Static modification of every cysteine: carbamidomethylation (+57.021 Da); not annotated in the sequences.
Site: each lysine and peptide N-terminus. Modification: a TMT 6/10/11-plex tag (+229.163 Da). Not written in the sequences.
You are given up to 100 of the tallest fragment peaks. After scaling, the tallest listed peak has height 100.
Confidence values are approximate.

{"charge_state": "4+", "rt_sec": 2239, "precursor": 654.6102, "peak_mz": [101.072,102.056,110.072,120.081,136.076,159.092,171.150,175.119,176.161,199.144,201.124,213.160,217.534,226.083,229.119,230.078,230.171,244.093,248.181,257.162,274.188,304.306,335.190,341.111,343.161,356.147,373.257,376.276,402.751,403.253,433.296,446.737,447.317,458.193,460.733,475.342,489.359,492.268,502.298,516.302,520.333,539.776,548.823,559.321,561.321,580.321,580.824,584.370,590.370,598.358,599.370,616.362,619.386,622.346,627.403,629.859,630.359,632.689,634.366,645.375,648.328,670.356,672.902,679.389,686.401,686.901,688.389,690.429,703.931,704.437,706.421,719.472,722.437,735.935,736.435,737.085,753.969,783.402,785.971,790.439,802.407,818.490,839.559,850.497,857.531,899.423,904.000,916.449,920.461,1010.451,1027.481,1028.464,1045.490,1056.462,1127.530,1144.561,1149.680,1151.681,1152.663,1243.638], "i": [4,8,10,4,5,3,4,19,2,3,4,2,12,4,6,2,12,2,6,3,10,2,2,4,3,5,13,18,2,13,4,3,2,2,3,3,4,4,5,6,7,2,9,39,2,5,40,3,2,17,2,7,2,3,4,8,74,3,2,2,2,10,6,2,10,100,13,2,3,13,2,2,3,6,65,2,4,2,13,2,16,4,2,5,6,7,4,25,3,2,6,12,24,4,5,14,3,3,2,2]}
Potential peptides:
* M[Oxidation]AKPEEVLVVENDQGEVVR - 99%
PTMs: oxidation on M1
Molecular formula: C107[13C]8H193N27[15N]2O37S
Calculated monoisotopic mass: 2614.4042 Da
Mass error: +2.9 ppm
Share of listed intensity explained: 68%
Bond coverage: 14 of 18
Source protein: Exportin-1 (Xpo1, Q80U96)
Location: 424-442
Organism: Rattus norvegicus
Measured neutral mass: 2614.412 Da
Fragment matches: 101.072 (immonium Q); 102.056 (immonium E); 171.150 (int(VV-CO)); 175.119 (y1); 199.144 (int(VV)); 201.124 (int(EV-CO)); 213.160 (int(VL)); 226.083 (int(EN-H2O)); 229.119 (int(EV)); 230.078 (int(ND)); 230.171 (tag ion); 244.093 (int(EN)); 257.162 (y2-NH3); 274.188 (y2); 335.190 (y6-H2O²⁺); 343.161 (int(VEN)); 356.147 (int(PEE)); 373.257 (y3); 403.253 (b3²⁺); 502.298 (y4); 516.302 (b5²⁺); 559.321 (y5); 580.824 (b6²⁺); 630.359 (b7²⁺); 670.356 (y6-NH3); 686.901 (b8²⁺); 736.435 (b9²⁺); 785.971 (b10²⁺); 802.407 (y7); 850.497 (b11²⁺); 899.423 (y8-NH3); 916.449 (y8); 1027.481 (y9-H2O); 1028.464 (y9-NH3); 1045.490 (y9); 1127.530 (y10-NH3); 1144.561 (y10); 1243.638 (y11)

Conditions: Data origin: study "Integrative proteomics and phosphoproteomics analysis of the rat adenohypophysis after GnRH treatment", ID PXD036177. organism=Rattus norvegicus. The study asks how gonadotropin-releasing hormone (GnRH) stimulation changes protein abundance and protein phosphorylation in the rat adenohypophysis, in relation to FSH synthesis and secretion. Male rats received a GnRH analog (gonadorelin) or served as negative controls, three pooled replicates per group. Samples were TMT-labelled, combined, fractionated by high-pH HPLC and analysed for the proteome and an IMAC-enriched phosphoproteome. Cleavage enzyme: trypsin. MS instrument: Q Exactive HF | fragmentation: HCD.